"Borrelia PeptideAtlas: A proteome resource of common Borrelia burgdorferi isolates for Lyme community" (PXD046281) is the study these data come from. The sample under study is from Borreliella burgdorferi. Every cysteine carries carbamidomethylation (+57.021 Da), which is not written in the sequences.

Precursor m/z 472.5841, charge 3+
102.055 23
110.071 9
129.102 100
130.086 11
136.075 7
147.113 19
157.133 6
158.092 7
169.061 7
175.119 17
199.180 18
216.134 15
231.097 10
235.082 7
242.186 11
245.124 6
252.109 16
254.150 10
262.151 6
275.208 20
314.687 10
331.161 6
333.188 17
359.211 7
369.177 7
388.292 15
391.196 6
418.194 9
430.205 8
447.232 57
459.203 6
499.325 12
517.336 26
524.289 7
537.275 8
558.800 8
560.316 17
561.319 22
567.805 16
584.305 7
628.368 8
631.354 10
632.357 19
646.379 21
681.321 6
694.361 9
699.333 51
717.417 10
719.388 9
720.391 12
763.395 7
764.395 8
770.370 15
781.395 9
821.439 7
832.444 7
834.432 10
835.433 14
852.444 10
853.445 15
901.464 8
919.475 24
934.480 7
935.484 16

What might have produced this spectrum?
1. [-18.0106]-EGLSKSDAEELKK (confidence 0.99)

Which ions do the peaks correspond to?
147.11 (y1); 275.21 (y2); 388.29 (y3); 517.34 (y4); 646.38 (y5); 717.42 (y6); 359.21 (y6++); 832.44 (y7); 919.48 (y8); 524.29 (y9++); 567.81 (y10++); 169.06 (b2); 369.18 (b4); 584.31 (b6); 699.33 (b7); 770.37 (b8); 129.10 (y1-H2O); 130.09 (y1-NH3); 499.33 (y4-H2O); 628.37 (y5-H2O); 314.69 (y5-H2O++); 901.46 (y8-H2O); 558.80 (y10-H2O++); 681.32 (b7-H2O); 254.15 (a3); 331.16 (int. KSD); 418.19 (int. SKSD); 102.06 (imm E)